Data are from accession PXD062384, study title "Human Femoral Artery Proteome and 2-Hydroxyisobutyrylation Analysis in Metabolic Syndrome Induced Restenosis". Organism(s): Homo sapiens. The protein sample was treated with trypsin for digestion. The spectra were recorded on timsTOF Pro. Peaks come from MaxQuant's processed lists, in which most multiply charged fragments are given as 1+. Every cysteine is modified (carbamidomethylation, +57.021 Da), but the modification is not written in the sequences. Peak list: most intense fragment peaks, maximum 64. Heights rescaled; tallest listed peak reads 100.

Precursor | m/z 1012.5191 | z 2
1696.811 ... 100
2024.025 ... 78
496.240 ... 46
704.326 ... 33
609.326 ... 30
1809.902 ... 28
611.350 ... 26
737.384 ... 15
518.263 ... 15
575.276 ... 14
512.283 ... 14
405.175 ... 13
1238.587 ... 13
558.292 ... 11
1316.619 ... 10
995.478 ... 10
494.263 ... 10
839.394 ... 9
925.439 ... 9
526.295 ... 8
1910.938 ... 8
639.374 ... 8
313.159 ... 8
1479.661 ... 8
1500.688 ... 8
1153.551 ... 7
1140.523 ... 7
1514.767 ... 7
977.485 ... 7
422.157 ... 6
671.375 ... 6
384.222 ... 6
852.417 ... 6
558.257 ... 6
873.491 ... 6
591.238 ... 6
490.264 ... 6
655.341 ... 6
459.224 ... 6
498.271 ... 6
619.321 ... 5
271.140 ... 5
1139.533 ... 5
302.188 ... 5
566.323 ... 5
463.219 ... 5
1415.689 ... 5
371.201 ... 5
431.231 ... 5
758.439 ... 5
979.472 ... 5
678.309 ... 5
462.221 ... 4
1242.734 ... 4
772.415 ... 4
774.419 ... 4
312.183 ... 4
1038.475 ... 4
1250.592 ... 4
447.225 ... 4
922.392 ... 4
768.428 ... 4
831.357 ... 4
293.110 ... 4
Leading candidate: unassigned
Measured neutral mass: 2023.024 Da